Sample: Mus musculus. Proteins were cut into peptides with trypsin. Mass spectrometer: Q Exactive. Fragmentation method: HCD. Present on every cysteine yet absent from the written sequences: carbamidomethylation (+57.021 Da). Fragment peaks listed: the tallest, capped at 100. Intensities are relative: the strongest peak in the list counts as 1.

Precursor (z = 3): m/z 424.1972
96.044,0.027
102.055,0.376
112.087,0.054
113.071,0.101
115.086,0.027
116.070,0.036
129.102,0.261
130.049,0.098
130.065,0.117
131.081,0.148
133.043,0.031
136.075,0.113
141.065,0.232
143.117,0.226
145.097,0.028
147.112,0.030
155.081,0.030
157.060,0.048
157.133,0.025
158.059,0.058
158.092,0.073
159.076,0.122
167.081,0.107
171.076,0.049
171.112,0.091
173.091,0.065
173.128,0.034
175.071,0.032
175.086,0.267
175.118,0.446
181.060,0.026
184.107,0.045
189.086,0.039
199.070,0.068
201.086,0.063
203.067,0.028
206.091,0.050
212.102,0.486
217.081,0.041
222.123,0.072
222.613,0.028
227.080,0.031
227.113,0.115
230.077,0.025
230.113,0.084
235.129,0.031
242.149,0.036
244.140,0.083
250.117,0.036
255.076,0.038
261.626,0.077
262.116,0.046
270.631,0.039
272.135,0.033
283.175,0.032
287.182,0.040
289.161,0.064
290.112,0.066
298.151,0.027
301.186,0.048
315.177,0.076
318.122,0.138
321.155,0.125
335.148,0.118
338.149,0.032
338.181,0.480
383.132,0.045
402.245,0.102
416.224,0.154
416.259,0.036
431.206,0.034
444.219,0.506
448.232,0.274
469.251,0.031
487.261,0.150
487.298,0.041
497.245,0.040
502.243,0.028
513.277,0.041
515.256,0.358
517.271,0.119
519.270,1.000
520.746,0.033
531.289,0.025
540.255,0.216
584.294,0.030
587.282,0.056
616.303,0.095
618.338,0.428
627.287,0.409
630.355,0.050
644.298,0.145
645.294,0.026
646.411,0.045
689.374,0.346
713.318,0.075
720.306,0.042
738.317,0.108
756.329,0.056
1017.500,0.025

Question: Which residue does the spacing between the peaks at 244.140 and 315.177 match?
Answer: The spacing comes out at 71.037. That corresponds to alanine (A), residue mass 71.037.

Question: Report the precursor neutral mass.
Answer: From (m/z − 1.00728) × 3 we get 1269.570 Da.

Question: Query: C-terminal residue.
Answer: R, arginine.

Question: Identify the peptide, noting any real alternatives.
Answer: SRAEAESW(+15.99)YR (90%)

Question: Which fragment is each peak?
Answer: 102.055 = Imm-E; 112.087 = Imm-R-NH3; 136.075 = Imm-Y; 158.092 = b3++; 175.118 = y1+; 222.613 = b4++; 227.113 = b2-NH3+; 244.140 = b2+; 262.116 = y3-NH3++; 270.631 = y3++; 287.182 = a3+; 298.151 = b3-NH3+; 315.177 = b3+; 321.155 = y2-NH3+; 338.181 = y2+; 416.224 = a4+; 444.219 = b4+; 487.261 = a5+; 497.245 = b5-H2O+; 515.256 = b5+; 540.255 = y3+; 616.303 = a6+; 627.287 = y4+; 644.298 = b6+; 713.318 = b7-H2O+; 738.317 = y5-H2O+; 756.329 = y5+

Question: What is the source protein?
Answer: Keratin, type II cuticular Hb1 (Krt81, Q9ERE2), residues 289 to 298 (shared; other genes: 4).

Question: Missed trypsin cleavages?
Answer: Missed cleavage count: 1; located after R2.